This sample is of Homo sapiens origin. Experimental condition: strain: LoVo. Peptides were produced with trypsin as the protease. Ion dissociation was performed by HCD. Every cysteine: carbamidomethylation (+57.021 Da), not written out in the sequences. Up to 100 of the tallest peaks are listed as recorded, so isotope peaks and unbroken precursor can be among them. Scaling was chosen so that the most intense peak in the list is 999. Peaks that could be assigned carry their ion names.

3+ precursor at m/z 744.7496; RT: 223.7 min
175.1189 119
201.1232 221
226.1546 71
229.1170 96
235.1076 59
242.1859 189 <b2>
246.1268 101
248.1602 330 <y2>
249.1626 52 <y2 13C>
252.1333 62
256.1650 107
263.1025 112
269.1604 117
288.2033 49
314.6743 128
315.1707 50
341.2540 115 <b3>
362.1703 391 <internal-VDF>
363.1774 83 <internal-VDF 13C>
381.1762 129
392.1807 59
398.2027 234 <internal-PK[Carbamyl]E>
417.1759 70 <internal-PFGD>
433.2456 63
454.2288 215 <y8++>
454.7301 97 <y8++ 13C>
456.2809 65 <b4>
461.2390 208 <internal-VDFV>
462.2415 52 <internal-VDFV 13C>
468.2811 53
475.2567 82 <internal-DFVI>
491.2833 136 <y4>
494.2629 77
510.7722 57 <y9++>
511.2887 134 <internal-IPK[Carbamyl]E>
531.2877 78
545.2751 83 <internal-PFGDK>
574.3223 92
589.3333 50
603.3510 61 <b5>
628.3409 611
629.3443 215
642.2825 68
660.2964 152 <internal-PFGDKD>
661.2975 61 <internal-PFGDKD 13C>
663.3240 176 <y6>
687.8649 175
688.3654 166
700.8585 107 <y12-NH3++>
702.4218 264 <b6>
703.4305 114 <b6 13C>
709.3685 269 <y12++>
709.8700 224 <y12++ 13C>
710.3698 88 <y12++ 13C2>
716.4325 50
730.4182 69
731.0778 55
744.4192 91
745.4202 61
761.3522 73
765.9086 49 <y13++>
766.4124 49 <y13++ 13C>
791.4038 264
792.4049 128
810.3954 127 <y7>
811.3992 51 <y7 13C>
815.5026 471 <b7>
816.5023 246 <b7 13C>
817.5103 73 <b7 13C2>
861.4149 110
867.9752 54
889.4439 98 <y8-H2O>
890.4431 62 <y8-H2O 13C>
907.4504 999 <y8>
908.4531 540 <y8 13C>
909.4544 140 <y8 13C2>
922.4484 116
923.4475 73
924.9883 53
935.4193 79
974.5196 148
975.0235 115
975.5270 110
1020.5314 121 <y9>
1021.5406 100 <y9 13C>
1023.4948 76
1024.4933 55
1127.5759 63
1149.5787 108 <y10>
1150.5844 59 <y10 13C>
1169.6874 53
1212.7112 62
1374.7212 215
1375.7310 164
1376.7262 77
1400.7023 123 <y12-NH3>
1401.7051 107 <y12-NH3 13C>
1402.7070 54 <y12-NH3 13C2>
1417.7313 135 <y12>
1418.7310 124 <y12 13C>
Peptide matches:
- IKVDFVIPK[Carbamyl]ELPFGDKDTK (confidence 99%)
Modifications: carbamylation on K9
Elemental formula: C104H166N24O30
Matched intensity: 59%
Bond coverage: 13 of 18
Taxon: Homo sapiens
Observed mass: 2231.227 Da
Order not fixed by the main ion series: I1-K2, P8-K9, G14-D15, K16-D17, T18-K19